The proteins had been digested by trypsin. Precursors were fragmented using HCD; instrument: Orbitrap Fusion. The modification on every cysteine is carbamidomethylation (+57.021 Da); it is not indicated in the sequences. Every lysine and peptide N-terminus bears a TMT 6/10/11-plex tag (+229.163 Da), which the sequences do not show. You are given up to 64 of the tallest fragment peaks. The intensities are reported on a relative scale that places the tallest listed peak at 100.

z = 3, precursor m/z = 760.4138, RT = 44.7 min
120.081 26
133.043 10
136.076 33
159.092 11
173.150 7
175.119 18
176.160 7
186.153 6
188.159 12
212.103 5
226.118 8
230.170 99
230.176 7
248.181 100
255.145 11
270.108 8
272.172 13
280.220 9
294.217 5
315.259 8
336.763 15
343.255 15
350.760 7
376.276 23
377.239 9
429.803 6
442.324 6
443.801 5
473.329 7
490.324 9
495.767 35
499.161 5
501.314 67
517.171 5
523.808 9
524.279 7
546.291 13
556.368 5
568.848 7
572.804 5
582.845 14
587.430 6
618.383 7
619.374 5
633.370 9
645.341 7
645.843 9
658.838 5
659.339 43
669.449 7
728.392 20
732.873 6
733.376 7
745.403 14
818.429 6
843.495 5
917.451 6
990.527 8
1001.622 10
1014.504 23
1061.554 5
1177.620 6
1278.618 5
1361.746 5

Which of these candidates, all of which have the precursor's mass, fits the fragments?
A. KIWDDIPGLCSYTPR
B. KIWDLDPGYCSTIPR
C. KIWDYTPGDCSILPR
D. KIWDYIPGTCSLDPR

KIWDYTPGDCSILPR, option C. Tally of matched b and y ions: 9 for A, 10 for B, 14 for C and 10 for D.

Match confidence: firm
Annotated peaks: 230.17 is tag ion, 501.31 is b4^2+, 136.08 is Imm-Y, 1014.50 is y9, 175.12 is y1, 745.40 is y6, 582.85 is b5^2+, 272.17 is y2, 255.15 is y2-NH3, 159.09 is Imm-W, 1001.62 is b4, 133.04 is Imm-C(cam), 633.37 is b6^2+, 270.11 is internal PGD, 350.76 is b2^2+, 587.43 is b1, 917.45 is y8, 1278.62 is y11, 517.17 is internal PGDCS, 443.80 is b3^2+, 294.22 is b1^2+